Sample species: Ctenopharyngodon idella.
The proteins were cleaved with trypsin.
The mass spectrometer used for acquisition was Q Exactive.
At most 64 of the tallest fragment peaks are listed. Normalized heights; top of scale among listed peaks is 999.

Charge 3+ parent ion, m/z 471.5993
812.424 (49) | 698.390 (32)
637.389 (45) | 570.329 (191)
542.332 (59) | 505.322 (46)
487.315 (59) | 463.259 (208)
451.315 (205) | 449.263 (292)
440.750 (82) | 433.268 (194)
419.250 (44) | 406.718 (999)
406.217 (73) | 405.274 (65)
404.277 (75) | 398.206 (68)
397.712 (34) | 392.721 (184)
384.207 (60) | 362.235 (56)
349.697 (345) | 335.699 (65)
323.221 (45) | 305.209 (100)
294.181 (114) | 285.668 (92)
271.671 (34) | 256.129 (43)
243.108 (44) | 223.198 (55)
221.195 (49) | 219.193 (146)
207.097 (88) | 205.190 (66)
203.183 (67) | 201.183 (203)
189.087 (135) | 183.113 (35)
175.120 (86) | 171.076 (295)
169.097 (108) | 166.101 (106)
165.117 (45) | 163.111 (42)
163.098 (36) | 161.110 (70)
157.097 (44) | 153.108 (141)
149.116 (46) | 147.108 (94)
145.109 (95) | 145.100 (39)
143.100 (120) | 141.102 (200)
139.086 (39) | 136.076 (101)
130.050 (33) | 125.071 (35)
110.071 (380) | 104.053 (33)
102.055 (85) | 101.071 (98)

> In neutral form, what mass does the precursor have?
1411.776 Da, from (m/z − 1.00728) × 3.

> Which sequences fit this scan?
[+304.2054]-GAHQNIIPAST
P(correct): 95%

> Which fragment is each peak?
* 207.097 = y2
* 362.235 = b1
* 433.268 = b2
* 570.329 = b3
* 285.668 = b3++
* 698.390 = b4
* 349.697 = b4++
* 812.424 = b5
* 406.718 = b5++
* 463.259 = b6++
* 102.055 = y1-H2O
* 189.087 = y2-H2O
* 397.712 = b5-H2O++
* 398.206 = b5-NH3++
* 405.274 = a2
* 542.332 = a3
* 141.102 = int. PA-CO
* 169.097 = int. PA
* 243.108 = int. QN
* 256.129 = int. PAS
* 101.071 = Q immonium
* 110.071 = H immonium
* 305.209 = tag ion

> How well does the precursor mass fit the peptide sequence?
The mass error is +2.4 ppm, as the calculated m/z is 471.5982.

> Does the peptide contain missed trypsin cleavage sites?
It has none.